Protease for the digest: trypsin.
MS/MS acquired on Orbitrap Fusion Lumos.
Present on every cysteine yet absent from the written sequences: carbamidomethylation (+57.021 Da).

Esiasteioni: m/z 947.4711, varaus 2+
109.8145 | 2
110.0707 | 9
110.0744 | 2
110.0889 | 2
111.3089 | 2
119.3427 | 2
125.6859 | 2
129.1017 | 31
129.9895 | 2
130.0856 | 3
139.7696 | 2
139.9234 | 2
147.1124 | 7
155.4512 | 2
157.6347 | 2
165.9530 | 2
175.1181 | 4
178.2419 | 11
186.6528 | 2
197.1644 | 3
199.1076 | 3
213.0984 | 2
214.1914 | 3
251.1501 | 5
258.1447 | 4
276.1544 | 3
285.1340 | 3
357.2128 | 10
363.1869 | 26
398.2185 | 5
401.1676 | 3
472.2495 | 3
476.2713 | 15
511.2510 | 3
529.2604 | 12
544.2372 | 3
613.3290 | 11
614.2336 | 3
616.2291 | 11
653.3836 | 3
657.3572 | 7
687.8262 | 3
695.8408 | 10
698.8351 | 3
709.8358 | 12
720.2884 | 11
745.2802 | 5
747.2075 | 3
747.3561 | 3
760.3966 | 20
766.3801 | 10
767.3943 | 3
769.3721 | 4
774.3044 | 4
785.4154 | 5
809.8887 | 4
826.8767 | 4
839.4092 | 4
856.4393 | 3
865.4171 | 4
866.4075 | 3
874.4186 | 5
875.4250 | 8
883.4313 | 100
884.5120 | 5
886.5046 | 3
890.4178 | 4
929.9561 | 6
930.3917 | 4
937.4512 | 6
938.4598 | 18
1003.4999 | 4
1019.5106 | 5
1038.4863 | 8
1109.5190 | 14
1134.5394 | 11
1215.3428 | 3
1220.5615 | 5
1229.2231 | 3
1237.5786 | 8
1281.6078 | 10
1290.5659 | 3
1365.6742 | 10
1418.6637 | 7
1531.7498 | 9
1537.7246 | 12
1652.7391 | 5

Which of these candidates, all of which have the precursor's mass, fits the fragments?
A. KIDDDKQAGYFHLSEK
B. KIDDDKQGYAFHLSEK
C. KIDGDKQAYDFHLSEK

C, which is KIDGDKQAYDFHLSEK. Per candidate, the matched b and y ions number 21 for A, 21 for B and 29 for C.

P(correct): 99%
Explained peaks: imm H 110.0707, y1-18 129.1017, y1-17 130.0856, y1 147.1124, a2 214.1914, int HL 251.1501, y2-18 258.1447, y2 276.1544, int FH 285.1340, b3 357.2128, y3 363.1869, int FHL 398.2185, int IDGD 401.1676, y4 476.2713, b5-18 511.2510, b5 529.2604, y5 613.3290, b6 657.3572, b12(2+) 709.8358, y6 760.3966, b13(2+) 766.3801, b7-18 767.3943, y13(2+) 769.3721, b7 785.4154, b14(2+) 809.8887, y14(2+) 826.8767, b15-18(2+) 865.4171, b15(2+) 874.4186, y7 875.4250, y15(2+) 883.4313, precursor-18(2+) 938.4598, b9 1019.5106, y8 1038.4863, y9 1109.5190, b10 1134.5394, y10-17 1220.5615, y10 1237.5786, b11 1281.6078, y11 1365.6742, b12 1418.6637, b13 1531.7498, y13 1537.7246, y14 1652.7391